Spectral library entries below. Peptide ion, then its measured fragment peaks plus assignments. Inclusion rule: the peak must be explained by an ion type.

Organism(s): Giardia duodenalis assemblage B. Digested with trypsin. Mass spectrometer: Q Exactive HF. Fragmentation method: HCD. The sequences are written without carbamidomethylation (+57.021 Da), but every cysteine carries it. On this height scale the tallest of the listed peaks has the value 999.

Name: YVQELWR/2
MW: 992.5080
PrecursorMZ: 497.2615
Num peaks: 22
72.082 204 V immonium
84.045 180 E-H2O immonium
86.097 599 L/I immonium
101.071 210 Q immonium
136.076 999 Y immonium
158.093 24 y1-NH3
159.092 64 W immonium
175.119 196 y1
228.134 33 int. VQ
230.113 36 int. QE-CO
235.144 892 a2
258.107 36 int. QE
263.138 123 b2
344.171 52 y2-NH3
357.187 70 y5-H2O^2
361.198 124 y2
391.198 25 b3
474.282 125 y3
603.325 214 y4
714.355 98 y5-NH3
731.383 676 y5
830.452 110 y6
P(correct): 99%

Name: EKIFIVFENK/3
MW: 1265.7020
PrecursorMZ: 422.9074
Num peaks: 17
102.055 252 a1
120.081 999 F immonium
129.102 977 y1-H2O
130.086 375 y1-NH3
147.113 565 y1
240.134 115 b2-H2O
244.128 107 y2-NH3
261.156 471 y2
353.219 90 b3-H2O
371.231 103 b3
372.187 148 y3-H2O
390.199 105 y3
500.286 154 b4-H2O
518.304 126 b4
537.267 461 y4
631.384 111 b5
636.333 130 y5
P(correct): 99%

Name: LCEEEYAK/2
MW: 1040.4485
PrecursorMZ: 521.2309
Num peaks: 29
84.045 68 E-H2O immonium
84.081 116 K-NH3 immonium
86.097 999 L/I immonium
102.055 112 E immonium
129.102 204 y1-H2O
130.086 77 y1-NH3
133.043 75 C(cam) immonium
136.076 104 Y immonium
147.113 172 y1
201.123 54 y2-NH3
218.150 76 y2
241.081 44 int. EE-H2O
246.127 86 a2
259.092 47 int. EE
262.086 32 int. CE-CO
274.122 108 b2
290.079 31 int. CE
370.123 39 int. EEE-H2O
381.213 91 y3
388.135 46 int. EEE
419.123 21 int. CEE
464.688 63 y7^2
492.246 29 y4-H2O
510.254 67 y4
548.162 27 int. CEEE
639.296 99 y5
750.327 51 y6-H2O
768.340 252 y6
928.371 177 y7
P(correct): 99%